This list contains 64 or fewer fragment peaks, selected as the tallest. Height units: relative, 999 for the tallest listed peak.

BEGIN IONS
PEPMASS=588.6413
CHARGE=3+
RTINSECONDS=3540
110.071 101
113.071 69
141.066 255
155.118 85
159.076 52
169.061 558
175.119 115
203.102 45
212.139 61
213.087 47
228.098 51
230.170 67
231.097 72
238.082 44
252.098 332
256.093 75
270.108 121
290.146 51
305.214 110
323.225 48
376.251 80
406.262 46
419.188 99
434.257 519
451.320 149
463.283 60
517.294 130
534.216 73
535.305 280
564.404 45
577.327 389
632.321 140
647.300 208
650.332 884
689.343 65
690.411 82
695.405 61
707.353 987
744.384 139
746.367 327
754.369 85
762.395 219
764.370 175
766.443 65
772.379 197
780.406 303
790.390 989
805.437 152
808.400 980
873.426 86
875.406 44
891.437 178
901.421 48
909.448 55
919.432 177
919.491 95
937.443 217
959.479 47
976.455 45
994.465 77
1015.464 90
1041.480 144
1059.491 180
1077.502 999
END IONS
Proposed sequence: (tmtpro)-ASNIDNVVLDEDR - fairly high
PTMs: a TMTpro tag on the N-terminus
Elemental formula: C67[13C]7H123N19[15N]2O28
Theoretical neutral mass: 1762.9022 Da
Explained intensity: 14%
Bonds covered: 11 of 12
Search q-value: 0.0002
Source protein: Transcription elongation factor SPT5 (Supt5h, A0A8I5ZR84)
Residues: 106-118
Organism: Rattus norvegicus
Order not fixed by the main ion series: N6-V7
Interpreted peaks: 577.327 b3; 746.367 y6; 647.300 y5; 805.437 b5; 175.119 y1; 305.214 whole tag; 419.188 y3; 690.411 b4; 376.251 b1; 534.216 y4; 463.283 b2; 290.146 y2; 959.479 y8

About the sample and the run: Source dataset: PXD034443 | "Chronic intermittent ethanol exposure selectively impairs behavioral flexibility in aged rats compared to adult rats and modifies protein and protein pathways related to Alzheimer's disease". The sample was prepared from Rattus norvegicus. Conditions of this sample: material: hippocampus; time: aged (70 weeks old at start); tmt mix: ethanol gavage and water gavage rats; fraction: 9. Peptides were produced with trypsin as the protease. The instrument was Q Exactive HF.